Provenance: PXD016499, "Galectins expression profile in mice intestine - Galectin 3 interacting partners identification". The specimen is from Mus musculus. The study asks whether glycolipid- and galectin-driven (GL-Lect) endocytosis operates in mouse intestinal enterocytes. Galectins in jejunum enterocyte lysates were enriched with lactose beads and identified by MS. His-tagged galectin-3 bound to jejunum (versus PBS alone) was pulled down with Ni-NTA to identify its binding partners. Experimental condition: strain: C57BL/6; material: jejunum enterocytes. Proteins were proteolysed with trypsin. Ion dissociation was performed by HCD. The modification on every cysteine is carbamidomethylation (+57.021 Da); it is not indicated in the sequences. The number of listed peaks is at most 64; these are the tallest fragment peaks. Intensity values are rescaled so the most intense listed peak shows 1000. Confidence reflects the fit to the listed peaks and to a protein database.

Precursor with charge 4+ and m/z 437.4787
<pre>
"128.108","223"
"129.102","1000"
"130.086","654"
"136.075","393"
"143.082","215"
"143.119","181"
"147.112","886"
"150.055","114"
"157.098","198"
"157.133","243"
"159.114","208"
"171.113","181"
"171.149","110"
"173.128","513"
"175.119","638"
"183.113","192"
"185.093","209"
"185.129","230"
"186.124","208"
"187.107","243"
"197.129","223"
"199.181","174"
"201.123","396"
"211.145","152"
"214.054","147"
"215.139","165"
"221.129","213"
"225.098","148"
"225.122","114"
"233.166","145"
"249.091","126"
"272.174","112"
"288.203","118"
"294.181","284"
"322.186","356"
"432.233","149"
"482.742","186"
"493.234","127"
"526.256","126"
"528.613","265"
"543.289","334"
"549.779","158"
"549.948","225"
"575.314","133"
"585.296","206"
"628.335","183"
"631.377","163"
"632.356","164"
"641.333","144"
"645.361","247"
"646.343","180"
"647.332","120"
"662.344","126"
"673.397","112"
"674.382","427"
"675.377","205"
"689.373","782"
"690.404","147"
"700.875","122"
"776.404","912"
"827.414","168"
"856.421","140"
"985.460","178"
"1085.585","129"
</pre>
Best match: VTM[+15.9949]GKEPPHLM[+15.9949]SIFK - very strong
PTMs: oxidation on M3 and oxidation on M11; Elemental formula: C78H127N19O22S2; Theoretical neutral mass: 1745.8844 Da; Intensity explained: 30%; Bonds covered: 7 of 14; Protein's organism: Mus musculus; Observed mass: 1745.886 Da; Stretches of unproven order: M3-E6, H9-L10, M11-I13
Fragment assignments: 129.102: y(1)-H2O; 130.086: y(1)-NH3; 147.112: y(1); 173.128: a(2); 183.113: b(2)-H2O; 201.123: b(2); 294.181: y(2); 543.289: y(9)(2+); 549.948: y(14)(3+); 641.333: y(5); 856.421: b(8); 1085.585: y(9)